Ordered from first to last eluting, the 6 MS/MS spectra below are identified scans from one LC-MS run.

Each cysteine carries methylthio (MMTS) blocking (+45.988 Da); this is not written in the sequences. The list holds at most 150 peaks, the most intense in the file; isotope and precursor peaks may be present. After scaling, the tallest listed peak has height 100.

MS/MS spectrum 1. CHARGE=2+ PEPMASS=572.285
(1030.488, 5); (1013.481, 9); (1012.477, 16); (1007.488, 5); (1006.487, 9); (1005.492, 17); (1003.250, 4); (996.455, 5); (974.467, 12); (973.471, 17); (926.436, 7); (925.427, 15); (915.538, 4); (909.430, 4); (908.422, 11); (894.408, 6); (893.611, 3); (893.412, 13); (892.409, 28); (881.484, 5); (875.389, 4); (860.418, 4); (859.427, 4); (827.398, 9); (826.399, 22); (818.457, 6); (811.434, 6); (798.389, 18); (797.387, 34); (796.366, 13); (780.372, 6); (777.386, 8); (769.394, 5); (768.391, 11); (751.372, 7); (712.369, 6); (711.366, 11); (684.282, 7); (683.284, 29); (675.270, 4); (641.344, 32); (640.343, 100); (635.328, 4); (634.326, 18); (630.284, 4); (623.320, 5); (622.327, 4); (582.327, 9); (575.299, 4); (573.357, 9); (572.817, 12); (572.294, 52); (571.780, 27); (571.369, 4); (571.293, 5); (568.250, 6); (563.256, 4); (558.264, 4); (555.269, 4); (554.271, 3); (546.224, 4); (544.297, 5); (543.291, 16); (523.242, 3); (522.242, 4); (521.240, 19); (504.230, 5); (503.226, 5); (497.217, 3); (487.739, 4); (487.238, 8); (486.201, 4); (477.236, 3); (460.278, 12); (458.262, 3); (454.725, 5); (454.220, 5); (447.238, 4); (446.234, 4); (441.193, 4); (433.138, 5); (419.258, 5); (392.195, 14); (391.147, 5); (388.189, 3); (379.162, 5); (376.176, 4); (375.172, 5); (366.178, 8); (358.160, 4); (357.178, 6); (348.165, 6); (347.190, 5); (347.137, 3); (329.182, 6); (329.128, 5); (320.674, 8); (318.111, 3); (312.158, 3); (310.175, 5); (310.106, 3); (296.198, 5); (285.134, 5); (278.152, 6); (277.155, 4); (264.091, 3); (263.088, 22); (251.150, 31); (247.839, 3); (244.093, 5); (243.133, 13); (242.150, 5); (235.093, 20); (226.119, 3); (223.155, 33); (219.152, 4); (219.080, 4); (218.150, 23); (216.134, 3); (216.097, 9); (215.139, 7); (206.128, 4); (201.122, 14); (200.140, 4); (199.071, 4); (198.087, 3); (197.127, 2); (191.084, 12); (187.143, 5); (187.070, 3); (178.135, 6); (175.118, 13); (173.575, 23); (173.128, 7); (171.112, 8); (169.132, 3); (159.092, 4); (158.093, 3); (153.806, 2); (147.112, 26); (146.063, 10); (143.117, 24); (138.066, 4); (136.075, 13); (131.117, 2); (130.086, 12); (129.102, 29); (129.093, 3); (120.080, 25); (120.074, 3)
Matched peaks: y1+ +R = 175.12; y4+ +PSS = 446.23; y5+ +P = 543.29; y6+ +P = 640.34; y6++ = 320.67; y7+ +Q = 768.39; y8+ +L = 881.48; y9+ +C = 1030.49; b2+ +IC = 263.09; y1-NH3+ = 158.09; y6-H2O+ = 622.33; y6-NH3+ = 623.32; y6-NH3++ = 312.16; y7-NH3+ = 751.37; y9-H2O+ = 1012.48; b3-H2O+ = 358.16; b7-H2O+ = 777.39; a2+ = 235.09; int. CLQ = 391.15; b2+ isotope = 264.09; y5+ isotope = 544.30; y6+ isotope = 641.34; y7+ isotope = 769.39; y9-H2O+ isotope = 1013.48
Potential peptides:
* ICLQPPPSSR (confidence 0.99)
Modifications: only the fixed ones
Explained intensity: 22%
Probable second peptide in the scan: HLDMADLEAK, charge 2, m/z 571.78; its peaks: y1+ = 147.11; y2+ = 218.15; b2+ = 251.15; y3+ = 347.19; b3+ = 366.18; y4+ = 460.28; b4+ = 497.22; y5+ = 575.30; b6+ = 683.28; b7+ = 796.37; y8+ = 892.41; y9+ = 1005.49

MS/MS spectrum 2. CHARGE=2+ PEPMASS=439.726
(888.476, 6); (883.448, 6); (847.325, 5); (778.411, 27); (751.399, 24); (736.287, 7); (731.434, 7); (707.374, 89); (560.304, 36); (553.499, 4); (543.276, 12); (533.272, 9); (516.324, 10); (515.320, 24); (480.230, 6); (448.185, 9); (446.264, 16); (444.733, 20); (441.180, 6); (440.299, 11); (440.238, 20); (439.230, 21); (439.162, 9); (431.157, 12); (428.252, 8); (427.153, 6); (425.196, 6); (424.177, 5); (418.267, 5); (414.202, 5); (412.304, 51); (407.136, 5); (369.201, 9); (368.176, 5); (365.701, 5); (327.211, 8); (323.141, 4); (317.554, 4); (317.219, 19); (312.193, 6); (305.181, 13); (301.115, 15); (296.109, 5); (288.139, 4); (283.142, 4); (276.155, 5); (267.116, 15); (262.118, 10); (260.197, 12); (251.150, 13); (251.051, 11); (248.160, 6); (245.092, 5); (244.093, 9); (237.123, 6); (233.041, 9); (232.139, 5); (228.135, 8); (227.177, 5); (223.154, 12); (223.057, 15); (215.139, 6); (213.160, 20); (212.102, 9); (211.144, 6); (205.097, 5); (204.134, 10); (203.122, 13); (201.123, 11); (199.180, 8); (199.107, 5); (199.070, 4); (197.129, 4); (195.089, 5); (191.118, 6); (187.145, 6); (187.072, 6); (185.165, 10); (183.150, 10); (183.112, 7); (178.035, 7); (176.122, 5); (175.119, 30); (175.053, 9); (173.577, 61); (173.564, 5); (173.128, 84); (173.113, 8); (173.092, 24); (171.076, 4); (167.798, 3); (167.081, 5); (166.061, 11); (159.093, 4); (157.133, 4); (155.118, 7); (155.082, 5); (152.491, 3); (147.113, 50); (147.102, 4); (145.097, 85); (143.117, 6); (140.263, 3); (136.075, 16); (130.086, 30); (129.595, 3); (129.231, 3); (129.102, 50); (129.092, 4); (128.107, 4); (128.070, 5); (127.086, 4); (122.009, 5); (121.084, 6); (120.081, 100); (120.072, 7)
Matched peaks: y1+ +K = 147.11; y2+ +G = 204.13; y3+ +T = 305.18; y4+ +L = 418.27; y5+ +P = 515.32; b2+ +CT = 251.05; y1-H2O+ = 129.10; y1-NH3+ = 130.09; y4-NH3++ = 201.12; b2-H2O+ = 233.04; a1+ = 122.01; a2+ = 223.06; y5+ isotope = 516.32
Potential peptides:
* CTLPLTGK (confidence 0.90)
Modifications: only the fixed ones
Explained intensity: 16%

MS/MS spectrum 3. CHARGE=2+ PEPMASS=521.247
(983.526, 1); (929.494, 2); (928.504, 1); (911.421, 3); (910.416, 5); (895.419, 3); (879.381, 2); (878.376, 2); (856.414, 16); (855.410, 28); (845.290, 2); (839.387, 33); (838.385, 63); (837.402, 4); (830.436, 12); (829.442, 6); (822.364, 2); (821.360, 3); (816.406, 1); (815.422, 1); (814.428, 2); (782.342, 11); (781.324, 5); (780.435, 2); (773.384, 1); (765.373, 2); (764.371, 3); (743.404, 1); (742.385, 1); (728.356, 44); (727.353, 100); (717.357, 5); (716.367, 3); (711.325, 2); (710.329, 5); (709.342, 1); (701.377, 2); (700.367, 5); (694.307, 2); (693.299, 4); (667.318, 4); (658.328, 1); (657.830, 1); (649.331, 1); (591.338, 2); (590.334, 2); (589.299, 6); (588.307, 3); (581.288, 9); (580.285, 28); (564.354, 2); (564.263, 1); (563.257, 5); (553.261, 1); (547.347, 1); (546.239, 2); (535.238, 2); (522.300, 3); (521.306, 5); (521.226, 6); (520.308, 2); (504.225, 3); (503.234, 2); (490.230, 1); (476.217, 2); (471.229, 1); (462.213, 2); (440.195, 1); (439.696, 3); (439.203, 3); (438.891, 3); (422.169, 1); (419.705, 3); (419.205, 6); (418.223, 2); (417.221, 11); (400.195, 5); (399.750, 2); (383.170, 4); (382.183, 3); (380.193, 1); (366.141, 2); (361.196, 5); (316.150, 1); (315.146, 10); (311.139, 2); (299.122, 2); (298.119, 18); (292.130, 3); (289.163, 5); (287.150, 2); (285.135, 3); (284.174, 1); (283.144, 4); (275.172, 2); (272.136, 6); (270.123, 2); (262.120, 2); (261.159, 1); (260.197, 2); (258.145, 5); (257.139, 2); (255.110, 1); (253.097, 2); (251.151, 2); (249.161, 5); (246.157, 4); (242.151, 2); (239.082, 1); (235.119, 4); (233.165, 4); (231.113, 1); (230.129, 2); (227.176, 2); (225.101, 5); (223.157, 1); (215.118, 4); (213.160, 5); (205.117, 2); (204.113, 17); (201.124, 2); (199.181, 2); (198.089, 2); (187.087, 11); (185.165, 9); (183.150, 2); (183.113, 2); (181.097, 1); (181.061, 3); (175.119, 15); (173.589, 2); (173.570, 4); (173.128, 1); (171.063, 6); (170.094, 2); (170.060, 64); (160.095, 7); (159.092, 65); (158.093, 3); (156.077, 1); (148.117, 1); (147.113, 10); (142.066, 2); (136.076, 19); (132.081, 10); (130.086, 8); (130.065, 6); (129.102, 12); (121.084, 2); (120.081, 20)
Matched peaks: y1+ +R = 175.12; y2+ +N = 289.16; y3+ +Q = 417.22; y4+ +Y = 580.29; y5+ +F = 727.35; y6+ +Q = 855.41; b2+ +WQ = 315.15; b3+ +F = 462.21; y1-NH3+ = 158.09; y2-NH3+ = 272.14; y3-NH3+ = 400.20; y4-NH3+ = 563.26; y5-NH3+ = 710.33; y6-NH3+ = 838.39; b2-NH3+ = 298.12; a2+ = 287.15; int. FY-CO = 283.14; int. YQ = 292.13; int. FY = 311.14; Imm-F = 120.08; Imm-Y = 136.08; Imm-W = 159.09; Imm-F isotope = 121.08; Imm-W isotope = 160.10; b2-NH3+ isotope = 299.12; b2+ isotope = 316.15; y3+ isotope = 418.22; y4-NH3+ isotope = 564.26; y4+ isotope = 581.29; y5+ isotope = 728.36; y6-NH3+ isotope = 839.39; y6+ isotope = 856.41
Potential peptides:
* WQFYQNR (confidence 0.99)
Modifications: none
Explained intensity: 55%

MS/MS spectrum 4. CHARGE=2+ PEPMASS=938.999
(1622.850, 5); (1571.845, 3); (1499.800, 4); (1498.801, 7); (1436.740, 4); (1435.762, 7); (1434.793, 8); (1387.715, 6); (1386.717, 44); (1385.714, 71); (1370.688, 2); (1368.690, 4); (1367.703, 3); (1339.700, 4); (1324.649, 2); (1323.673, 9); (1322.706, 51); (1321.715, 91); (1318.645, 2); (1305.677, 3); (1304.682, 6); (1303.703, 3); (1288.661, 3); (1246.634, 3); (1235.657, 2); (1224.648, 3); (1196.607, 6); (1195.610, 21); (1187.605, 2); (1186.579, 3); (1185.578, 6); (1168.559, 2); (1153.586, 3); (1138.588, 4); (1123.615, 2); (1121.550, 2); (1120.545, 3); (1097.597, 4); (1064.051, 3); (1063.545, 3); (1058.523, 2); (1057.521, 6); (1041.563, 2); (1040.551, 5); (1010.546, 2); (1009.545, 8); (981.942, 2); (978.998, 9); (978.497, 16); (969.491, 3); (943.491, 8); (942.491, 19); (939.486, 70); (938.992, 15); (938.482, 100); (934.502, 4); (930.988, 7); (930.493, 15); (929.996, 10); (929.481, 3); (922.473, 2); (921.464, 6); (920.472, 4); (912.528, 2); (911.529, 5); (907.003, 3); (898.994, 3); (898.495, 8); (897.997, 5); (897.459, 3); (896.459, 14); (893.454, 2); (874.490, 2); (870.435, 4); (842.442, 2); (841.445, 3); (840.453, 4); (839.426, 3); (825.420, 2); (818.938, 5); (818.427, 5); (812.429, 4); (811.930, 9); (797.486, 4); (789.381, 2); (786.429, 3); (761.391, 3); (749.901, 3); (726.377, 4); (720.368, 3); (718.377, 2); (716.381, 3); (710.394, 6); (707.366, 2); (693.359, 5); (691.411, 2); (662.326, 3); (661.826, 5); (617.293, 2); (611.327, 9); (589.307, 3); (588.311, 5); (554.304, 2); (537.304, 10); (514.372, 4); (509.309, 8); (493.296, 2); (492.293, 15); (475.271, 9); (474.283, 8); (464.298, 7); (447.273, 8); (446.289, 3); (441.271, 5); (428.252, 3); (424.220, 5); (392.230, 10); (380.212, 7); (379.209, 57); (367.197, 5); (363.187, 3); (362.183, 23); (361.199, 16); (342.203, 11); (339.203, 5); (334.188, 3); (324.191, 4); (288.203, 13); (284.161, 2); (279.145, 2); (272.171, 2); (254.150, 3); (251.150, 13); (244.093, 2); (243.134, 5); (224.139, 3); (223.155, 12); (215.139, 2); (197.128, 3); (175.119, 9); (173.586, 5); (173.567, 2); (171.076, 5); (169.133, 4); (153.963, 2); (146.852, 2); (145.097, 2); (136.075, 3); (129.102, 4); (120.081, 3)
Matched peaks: y1+ +R = 175.12; y2+ +L = 288.20; y4+ +LI = 514.37; y7+ +GPE = 797.49; y8+ +N = 911.53; y10+ +M(ox)E = 1187.61; y11+ +T = 1288.66; y12+ +P = 1385.71; y12++ = 693.36; y13+ +I = 1498.80; y13++ = 749.90; y14++ +H = 818.43; b3+ +QLH = 379.21; b4+ +I = 492.29; y10-CH4SO+ = 1123.62; y12-CH4SO+ = 1321.72; y12-H2O+ = 1367.70; y12-NH3+ = 1368.69; y13-CH4SO+ = 1434.79; y14-CH4SO++ = 786.43; b2-H2O+ = 224.14; b3-H2O+ = 361.20; b3-NH3+ = 362.18; b4-H2O+ = 474.28; b4-NH3+ = 475.27; a4+ = 464.30; parent-CH4SO++ = 907.00; parent-H2O++ = 930.00; parent-NH3++ = 930.49; b3-NH3+ isotope = 363.19; b3+ isotope = 380.21; b4+ isotope = 493.30; y8+ isotope = 912.53; parent-NH3++ isotope = 930.99; y12+ isotope = 1386.72; y12+ 2nd isotope = 1387.72; y13+ isotope = 1499.80
Potential peptides:
* QLHIPTM(ox)ENGPELILR (confidence 0.99)
Modifications: oxidation on M7
Explained intensity: 39%

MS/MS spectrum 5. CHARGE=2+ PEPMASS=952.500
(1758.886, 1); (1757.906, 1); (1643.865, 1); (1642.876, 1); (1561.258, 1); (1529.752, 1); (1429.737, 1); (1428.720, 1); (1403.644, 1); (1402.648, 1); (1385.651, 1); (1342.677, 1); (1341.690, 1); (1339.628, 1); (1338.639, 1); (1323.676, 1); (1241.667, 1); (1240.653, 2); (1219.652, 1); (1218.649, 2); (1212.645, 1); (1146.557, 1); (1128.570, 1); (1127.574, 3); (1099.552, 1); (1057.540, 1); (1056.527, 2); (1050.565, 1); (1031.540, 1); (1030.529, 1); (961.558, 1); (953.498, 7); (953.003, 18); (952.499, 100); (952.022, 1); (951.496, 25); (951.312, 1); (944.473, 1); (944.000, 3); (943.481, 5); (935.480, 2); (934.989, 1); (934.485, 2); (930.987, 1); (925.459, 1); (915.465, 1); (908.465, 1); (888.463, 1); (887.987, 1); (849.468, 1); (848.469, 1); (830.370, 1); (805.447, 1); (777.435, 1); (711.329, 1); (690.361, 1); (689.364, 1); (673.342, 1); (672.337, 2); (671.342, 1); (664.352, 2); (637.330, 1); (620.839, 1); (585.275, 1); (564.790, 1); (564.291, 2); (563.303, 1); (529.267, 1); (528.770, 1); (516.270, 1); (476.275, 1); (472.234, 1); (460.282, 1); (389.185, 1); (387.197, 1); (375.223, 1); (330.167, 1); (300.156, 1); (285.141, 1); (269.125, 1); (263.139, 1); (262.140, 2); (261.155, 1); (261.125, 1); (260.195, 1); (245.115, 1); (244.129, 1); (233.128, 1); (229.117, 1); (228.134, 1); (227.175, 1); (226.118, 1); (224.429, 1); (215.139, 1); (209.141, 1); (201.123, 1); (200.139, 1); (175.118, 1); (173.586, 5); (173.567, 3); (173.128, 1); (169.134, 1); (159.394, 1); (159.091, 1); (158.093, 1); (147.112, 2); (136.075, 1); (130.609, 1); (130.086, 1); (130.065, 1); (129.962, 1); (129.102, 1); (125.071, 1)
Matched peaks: y1+ +K = 147.11; y2+ +D = 262.14; y3+ +L = 375.22; y4+ +T = 476.28; y5+ +S = 563.30; y6+ +T = 664.35; y7+ +L = 777.44; y8+ +A = 848.47; y9+ +L = 961.56; y16++ = 887.99; b7+ = 830.37; b8++ +I = 472.23; b9+ +L = 1056.53; b9++ = 528.77; b10+ +A = 1127.57; b10++ = 564.29; b11+ +L = 1240.65; b11++ = 620.84; b12+ +T = 1341.69; b12++ = 671.34; b13+ +S = 1428.72; b14+ +T = 1529.75; b15+ +L = 1642.88; b16+ +D = 1757.91; y1-H2O+ = 129.10; y1-NH3+ = 130.09; y2-H2O+ = 244.13; y2-NH3+ = 245.12; b12-H2O+ = 1323.68; parent-H2O++ = 943.48; parent-NH3++ = 944.00; parent++ = 952.50; int. LD-CO = 201.12; int. LT = 215.14; int. IL = 227.18; int. LD = 229.12; int. TLD = 330.17; b9++ isotope = 529.27; b10++ isotope = 564.79; y8+ isotope = 849.47; parent++ isotope = 953.00; parent++ 2nd isotope = 953.50; b10+ isotope = 1128.57; b11+ isotope = 1241.67
Potential peptides:
* ESEREQAILALTSTLDK (confidence 0.99)
Modifications: none
Explained intensity: 68%

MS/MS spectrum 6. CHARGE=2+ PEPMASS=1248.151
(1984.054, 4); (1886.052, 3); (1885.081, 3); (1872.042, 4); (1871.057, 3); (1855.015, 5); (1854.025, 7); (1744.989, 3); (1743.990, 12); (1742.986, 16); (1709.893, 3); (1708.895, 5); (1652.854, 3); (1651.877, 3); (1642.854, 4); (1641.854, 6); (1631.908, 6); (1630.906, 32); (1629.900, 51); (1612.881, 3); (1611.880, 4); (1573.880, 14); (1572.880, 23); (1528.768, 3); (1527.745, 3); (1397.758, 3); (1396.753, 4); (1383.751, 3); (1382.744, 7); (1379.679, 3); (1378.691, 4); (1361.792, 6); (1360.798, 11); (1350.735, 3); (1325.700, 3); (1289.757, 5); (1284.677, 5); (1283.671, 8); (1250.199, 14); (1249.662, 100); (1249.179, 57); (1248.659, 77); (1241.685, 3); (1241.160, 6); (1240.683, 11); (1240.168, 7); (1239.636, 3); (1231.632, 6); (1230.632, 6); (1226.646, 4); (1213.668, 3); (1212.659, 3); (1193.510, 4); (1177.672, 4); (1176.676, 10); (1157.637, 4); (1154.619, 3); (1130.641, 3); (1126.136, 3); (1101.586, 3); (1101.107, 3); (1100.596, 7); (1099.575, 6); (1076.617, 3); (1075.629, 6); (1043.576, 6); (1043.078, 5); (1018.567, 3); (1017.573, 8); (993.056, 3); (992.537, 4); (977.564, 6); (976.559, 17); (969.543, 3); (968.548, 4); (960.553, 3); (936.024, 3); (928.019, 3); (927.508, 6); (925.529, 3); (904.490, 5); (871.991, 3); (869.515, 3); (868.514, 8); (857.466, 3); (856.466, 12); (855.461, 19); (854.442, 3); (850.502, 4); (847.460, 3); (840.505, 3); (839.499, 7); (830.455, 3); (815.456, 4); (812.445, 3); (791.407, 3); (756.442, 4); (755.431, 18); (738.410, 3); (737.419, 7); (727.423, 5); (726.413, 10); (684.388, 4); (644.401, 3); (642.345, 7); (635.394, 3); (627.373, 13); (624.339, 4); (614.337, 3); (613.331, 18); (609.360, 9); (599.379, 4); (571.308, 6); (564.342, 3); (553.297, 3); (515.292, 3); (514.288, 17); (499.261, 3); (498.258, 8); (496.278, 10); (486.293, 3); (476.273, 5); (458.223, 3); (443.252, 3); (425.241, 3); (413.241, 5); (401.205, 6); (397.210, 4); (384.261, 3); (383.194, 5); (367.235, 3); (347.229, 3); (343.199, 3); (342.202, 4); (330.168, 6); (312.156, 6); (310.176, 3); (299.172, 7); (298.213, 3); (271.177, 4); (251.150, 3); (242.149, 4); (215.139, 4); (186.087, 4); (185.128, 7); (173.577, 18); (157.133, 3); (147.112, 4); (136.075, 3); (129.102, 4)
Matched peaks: y1+ +K = 147.11; y2+ +Y = 310.18; y3+ +S = 397.21; y4+ +T = 498.26; y7+ +PFI = 855.46; y8+ +L = 968.55; y9+ +M = 1099.58; y10+ +L = 1212.66; y15++ = 854.44; b3+ +GGA = 186.09; b4+ +L = 299.17; b16+ = 1527.75; y1-H2O+ = 129.10; b15-H2O+ = 1378.69; a4+ = 271.18; parent-NH3++ = 1239.64; Imm-Y = 136.08; y4+ isotope = 499.26; y7+ isotope = 856.47; y7+ 2nd isotope = 857.47; y10+ isotope = 1213.67
Potential peptides:
* GGALLTSTSGPGFHLMLPFITSYK (confidence 0.90)
Modifications: none
Explained intensity: 10%

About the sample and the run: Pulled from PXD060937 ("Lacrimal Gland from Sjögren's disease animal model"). Sample from Mus musculus. The study compares the lacrimal gland proteome of a mouse model of Sjögren's disease and aqueous-deficient dry eye with wild-type control mice. Lacrimal glands from 38-week-old male NOD-derived NOR/LtJ mice and age- and sex-matched BALB/c controls were analysed by label-free quantitative proteomics. Lacrimal glands lysed in 8 M urea buffer, sonicated; 200 µg protein digested with trypsin/Lys-C on S-Trap; nanoLC (C18, 120 min gradient) on Orbitrap Fusion, DDA top-20 HCD, label-free quantitation. Conditions of this sample: material: lacrimal gland; strain: BALB/c; health: healthy control; time: 38 weeks of age; extract: urea lysate, S-Trap tryptic digest. Enzyme used for proteolysis: trypsin. Fragmentation by HCD; spectra measured on Orbitrap Fusion ETD.